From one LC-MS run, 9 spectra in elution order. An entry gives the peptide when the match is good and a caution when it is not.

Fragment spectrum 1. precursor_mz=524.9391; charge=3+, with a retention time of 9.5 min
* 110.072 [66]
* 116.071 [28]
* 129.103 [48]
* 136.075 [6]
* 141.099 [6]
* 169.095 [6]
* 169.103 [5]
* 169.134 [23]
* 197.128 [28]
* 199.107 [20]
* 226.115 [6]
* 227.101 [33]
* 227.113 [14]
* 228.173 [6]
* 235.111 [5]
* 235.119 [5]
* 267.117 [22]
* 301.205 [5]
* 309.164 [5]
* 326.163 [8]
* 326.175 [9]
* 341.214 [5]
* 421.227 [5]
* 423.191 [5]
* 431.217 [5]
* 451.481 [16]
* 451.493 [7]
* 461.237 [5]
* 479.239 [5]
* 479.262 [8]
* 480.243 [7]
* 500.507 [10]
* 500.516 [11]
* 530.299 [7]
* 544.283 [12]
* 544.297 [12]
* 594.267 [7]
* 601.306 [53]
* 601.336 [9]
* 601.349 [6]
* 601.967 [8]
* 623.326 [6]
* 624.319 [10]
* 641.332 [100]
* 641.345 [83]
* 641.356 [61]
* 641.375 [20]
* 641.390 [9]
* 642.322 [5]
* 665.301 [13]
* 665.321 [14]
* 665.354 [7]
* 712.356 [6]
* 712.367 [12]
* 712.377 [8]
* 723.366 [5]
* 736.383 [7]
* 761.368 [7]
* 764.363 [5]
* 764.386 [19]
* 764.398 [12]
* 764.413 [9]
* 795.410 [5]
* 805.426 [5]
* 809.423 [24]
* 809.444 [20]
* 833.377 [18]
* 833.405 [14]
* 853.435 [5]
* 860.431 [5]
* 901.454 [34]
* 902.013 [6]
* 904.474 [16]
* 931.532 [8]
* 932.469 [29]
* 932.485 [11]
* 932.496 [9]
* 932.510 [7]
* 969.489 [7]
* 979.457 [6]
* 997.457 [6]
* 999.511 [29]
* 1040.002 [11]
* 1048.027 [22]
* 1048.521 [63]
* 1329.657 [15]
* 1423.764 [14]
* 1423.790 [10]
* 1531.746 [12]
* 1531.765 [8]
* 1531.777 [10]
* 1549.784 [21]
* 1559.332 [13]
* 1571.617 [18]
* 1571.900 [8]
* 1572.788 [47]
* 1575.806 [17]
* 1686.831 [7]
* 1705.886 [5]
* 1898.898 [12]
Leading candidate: no reliable match

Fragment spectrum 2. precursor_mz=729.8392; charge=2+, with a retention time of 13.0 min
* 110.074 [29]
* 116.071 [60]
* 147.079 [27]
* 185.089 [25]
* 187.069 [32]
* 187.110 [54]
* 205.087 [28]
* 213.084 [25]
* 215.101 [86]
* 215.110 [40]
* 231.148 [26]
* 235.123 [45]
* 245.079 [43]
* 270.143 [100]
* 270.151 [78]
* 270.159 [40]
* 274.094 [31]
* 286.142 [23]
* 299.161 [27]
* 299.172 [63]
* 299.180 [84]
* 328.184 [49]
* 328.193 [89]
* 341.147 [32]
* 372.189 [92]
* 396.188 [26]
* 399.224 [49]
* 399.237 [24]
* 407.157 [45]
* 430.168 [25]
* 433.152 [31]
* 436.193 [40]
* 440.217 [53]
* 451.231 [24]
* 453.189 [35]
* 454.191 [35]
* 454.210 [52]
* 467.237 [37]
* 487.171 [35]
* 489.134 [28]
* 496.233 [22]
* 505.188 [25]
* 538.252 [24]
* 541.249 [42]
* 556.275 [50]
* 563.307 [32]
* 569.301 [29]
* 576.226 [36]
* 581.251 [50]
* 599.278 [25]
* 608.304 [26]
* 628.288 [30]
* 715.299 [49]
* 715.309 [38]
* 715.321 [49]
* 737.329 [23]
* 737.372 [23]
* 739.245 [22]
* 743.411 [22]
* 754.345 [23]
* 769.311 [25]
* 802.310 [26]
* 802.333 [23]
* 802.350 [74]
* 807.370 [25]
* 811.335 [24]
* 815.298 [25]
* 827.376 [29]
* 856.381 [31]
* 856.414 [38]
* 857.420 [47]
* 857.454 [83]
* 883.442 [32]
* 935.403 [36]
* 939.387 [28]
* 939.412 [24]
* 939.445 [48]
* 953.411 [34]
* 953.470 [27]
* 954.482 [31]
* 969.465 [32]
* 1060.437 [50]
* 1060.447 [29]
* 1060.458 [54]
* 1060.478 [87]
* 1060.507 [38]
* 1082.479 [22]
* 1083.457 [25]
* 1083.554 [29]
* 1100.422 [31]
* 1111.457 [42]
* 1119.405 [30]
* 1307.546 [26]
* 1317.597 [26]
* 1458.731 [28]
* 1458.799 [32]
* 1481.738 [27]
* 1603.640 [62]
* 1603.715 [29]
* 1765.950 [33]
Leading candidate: DVLAPSGATAAGAGDEG, 0.85
Mods: none
Annotation: 505.19 [y6]; 576.23 [y7]; 1060.46 [y13]; 215.10 [b2]; 328.18 [b3]; 399.22 [b4]; 883.44 [b10]; 954.48 [b11]; 187.07 [y2-H2O]; 487.17 [y6-H2O]; 187.11 [a2]

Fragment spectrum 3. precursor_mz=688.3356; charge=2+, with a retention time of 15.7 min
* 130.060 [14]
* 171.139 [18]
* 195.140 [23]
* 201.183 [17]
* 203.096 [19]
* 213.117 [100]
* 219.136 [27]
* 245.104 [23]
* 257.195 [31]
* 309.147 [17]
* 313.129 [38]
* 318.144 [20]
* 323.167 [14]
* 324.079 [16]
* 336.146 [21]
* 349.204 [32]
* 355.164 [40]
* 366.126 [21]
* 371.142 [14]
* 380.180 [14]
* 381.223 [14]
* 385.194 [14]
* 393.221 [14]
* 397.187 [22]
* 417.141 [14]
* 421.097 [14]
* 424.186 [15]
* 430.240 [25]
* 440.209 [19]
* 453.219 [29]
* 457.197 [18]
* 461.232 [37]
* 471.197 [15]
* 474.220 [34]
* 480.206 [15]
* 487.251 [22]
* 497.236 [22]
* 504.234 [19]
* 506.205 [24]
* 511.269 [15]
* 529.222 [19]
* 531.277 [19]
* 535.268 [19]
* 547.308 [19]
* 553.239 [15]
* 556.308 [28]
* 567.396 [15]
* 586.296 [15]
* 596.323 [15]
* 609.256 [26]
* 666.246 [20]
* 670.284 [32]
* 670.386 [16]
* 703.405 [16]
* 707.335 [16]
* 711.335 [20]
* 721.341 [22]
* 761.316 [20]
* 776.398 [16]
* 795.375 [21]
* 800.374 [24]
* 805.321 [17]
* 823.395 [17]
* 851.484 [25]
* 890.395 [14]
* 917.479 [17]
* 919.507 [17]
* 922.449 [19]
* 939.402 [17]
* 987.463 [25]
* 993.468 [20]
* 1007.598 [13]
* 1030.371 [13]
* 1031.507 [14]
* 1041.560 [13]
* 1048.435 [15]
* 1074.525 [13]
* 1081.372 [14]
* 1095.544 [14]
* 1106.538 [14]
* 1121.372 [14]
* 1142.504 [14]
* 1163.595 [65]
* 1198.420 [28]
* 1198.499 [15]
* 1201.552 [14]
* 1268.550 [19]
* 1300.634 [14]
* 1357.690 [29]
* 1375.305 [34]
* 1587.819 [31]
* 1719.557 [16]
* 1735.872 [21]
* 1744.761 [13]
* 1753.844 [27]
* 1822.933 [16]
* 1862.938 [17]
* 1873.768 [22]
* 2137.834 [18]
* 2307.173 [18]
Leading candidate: unidentified

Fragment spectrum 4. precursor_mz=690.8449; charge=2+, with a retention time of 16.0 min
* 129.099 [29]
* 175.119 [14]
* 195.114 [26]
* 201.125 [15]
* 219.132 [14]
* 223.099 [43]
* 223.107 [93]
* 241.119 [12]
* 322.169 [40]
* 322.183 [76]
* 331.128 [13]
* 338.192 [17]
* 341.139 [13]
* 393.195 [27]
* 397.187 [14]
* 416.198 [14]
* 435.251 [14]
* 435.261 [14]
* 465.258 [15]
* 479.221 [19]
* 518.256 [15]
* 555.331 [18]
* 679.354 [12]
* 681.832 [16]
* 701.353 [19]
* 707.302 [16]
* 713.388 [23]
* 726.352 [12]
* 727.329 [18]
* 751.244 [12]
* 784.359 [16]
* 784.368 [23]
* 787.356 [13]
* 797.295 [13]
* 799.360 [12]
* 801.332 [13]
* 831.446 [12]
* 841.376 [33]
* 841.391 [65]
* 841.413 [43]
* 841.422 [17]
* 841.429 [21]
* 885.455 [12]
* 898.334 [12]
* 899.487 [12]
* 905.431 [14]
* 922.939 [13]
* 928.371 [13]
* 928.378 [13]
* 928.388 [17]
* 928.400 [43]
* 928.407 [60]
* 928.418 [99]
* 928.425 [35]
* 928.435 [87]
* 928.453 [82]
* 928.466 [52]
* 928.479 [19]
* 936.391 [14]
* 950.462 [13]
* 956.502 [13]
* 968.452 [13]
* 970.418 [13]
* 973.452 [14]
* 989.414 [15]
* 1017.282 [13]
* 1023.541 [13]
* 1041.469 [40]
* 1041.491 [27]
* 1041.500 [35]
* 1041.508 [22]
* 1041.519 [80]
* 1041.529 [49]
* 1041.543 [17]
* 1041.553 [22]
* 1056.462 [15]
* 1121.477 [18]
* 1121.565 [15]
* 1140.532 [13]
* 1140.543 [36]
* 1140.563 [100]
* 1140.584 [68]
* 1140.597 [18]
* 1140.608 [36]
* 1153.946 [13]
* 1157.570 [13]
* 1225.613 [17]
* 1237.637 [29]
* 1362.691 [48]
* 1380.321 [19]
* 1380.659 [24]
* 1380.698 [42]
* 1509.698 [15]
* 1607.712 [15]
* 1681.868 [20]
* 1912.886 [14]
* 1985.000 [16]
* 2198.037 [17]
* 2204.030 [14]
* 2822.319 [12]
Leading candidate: unassigned

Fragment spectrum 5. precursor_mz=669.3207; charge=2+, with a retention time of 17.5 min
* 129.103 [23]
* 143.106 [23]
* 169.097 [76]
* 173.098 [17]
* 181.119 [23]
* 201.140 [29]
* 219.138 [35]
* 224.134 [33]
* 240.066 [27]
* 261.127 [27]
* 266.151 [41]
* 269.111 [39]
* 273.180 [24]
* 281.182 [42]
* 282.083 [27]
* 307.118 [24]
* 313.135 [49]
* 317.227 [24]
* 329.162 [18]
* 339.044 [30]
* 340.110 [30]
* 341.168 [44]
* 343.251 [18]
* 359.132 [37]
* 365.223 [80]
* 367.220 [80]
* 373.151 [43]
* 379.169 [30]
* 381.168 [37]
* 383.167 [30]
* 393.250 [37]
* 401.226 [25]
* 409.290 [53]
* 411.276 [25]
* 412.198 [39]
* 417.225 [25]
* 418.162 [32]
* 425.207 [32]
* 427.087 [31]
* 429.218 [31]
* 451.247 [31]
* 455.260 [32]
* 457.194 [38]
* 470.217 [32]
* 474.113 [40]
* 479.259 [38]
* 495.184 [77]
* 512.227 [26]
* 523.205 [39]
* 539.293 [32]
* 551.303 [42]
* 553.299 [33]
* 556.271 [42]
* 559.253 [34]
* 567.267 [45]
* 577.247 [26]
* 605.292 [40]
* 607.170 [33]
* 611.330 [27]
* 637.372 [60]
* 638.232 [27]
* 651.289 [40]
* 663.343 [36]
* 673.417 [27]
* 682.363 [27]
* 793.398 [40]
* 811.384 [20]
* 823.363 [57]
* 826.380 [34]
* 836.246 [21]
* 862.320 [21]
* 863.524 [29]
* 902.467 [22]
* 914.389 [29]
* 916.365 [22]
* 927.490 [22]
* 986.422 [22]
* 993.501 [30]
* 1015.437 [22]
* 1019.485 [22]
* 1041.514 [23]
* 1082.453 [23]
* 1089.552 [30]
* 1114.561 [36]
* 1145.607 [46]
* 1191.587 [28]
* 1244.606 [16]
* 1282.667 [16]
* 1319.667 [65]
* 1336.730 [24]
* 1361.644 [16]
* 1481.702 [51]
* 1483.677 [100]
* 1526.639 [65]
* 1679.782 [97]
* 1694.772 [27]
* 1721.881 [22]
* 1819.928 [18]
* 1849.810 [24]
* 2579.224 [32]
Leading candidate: no reliable match

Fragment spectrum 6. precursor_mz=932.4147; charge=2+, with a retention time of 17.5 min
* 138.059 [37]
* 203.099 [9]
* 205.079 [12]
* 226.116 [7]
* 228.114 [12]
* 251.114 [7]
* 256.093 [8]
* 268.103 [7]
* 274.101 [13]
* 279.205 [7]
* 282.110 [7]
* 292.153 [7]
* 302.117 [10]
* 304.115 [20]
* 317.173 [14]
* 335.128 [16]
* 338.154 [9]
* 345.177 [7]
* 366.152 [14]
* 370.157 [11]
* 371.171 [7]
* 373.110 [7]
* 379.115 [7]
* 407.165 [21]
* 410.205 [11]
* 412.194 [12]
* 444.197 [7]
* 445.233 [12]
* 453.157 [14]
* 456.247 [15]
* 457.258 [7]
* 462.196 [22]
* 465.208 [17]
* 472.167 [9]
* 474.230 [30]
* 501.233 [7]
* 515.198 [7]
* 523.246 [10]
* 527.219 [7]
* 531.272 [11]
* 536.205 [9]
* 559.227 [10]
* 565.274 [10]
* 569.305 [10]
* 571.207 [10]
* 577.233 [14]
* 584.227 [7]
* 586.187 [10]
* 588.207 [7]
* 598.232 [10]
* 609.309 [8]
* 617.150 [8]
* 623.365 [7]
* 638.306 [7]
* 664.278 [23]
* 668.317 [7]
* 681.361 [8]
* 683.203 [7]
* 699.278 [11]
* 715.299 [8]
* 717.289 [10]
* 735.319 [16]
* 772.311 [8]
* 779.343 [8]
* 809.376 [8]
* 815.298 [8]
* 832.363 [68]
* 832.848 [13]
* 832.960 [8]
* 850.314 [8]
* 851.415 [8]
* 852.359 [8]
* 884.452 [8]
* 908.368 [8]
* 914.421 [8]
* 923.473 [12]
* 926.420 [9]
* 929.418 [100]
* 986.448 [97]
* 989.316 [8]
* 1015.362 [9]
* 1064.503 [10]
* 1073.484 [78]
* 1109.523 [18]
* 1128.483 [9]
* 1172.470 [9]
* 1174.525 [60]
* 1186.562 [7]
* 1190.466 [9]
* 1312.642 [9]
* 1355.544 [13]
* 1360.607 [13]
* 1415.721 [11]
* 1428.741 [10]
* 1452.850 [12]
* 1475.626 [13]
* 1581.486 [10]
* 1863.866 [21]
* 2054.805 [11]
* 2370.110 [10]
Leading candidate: no confident match

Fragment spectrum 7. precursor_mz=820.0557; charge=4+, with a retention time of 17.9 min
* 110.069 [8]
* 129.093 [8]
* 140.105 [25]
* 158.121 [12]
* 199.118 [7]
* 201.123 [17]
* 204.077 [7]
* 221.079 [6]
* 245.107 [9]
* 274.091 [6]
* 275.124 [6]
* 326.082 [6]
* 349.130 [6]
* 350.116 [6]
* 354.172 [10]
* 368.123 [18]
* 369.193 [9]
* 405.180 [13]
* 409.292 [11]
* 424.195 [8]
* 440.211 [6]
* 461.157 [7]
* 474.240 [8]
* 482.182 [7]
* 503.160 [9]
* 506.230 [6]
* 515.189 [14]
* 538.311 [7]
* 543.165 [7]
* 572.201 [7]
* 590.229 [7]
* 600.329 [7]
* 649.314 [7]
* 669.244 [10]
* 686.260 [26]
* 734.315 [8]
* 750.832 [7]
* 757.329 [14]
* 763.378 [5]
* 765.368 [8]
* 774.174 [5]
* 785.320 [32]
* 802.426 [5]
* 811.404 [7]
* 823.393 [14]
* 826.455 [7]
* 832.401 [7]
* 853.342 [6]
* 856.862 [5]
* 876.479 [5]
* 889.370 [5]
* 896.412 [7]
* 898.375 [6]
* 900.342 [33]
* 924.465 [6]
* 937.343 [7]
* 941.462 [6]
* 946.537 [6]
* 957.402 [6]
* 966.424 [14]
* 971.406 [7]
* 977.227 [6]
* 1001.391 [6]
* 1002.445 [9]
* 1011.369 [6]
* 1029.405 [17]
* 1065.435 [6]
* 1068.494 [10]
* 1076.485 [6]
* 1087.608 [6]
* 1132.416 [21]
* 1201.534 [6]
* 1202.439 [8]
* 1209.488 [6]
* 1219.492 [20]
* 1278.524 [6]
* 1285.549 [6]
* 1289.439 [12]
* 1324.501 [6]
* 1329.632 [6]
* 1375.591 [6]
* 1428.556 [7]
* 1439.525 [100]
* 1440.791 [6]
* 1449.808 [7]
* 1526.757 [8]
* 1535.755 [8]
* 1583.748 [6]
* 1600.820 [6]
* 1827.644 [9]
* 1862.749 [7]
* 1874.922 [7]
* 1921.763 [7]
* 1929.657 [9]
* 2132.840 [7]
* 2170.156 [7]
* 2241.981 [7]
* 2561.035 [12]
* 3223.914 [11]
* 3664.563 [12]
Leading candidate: none found

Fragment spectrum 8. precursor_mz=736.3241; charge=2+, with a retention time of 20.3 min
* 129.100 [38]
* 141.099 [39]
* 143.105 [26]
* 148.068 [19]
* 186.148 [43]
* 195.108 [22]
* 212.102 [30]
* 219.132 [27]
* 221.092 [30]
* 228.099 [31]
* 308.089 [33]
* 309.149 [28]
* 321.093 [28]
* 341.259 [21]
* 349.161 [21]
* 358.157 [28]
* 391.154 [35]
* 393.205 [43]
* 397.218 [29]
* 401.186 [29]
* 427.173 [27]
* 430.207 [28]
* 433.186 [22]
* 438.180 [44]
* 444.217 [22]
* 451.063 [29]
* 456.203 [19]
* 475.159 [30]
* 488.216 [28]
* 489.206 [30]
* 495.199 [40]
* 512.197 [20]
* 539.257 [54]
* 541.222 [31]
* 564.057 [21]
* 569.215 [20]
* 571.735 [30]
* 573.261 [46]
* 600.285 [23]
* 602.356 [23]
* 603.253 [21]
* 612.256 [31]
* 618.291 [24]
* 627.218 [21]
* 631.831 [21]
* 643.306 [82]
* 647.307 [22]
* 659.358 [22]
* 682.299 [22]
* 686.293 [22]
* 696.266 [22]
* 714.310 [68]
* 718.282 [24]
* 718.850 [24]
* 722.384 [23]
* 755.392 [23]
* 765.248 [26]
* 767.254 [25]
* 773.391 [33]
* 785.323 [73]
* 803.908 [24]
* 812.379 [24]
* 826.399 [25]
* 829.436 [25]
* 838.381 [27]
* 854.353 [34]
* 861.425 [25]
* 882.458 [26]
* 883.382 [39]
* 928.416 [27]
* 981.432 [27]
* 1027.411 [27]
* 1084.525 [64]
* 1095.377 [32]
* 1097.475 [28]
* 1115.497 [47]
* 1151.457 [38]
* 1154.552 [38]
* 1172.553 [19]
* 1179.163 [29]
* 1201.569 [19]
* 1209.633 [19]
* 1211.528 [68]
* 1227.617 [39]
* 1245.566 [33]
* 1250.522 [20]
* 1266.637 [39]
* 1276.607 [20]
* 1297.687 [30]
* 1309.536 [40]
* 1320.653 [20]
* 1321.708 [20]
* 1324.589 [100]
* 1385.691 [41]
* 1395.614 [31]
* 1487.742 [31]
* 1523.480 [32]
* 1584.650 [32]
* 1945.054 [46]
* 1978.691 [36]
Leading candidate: unknown

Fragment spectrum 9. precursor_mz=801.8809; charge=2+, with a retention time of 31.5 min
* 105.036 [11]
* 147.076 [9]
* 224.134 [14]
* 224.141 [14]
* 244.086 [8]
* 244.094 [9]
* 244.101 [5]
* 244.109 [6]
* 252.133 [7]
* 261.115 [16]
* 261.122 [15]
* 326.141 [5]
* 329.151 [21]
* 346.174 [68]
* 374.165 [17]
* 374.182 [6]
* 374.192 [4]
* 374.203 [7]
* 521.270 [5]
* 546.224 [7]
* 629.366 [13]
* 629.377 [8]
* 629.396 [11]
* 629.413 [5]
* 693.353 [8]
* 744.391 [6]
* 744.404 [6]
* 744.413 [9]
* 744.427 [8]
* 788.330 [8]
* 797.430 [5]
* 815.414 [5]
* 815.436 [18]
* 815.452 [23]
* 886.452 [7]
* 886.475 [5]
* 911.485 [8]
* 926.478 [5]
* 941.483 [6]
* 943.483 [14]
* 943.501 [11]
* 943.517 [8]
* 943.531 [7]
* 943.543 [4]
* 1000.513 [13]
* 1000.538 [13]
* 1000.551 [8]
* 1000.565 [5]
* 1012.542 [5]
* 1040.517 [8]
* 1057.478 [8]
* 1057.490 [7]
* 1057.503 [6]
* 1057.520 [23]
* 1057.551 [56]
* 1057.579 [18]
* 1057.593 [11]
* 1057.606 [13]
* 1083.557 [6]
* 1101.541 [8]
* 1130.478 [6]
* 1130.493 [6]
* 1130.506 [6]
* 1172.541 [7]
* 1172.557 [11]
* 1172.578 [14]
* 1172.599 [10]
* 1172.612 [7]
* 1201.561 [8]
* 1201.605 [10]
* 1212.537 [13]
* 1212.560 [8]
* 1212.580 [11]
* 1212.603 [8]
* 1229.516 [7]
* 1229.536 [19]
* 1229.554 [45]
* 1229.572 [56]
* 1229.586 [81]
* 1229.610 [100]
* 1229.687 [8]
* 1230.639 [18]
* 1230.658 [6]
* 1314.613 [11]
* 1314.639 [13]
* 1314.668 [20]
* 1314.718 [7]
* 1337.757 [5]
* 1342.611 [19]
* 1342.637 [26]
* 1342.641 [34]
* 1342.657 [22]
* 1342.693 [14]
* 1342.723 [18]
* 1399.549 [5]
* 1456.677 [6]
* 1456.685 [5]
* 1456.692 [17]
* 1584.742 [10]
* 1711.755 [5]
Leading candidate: no confident match

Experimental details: This one is from Homo sapiens. Sample details: run type: fraction series; strain: IHW09090; material: HLA-homozygous B lymphoblastoid cells; medium: RPMI with 15% fetal bovine serum and sodium pyruvate; extract: HLA-DQ-bound peptides (SPVL3 antibody affinity eluate); fraction: RP-HPLC fraction 17. No enzymatic digestion preceded the measurement of these peptides. The instrument used was TripleTOF 5600.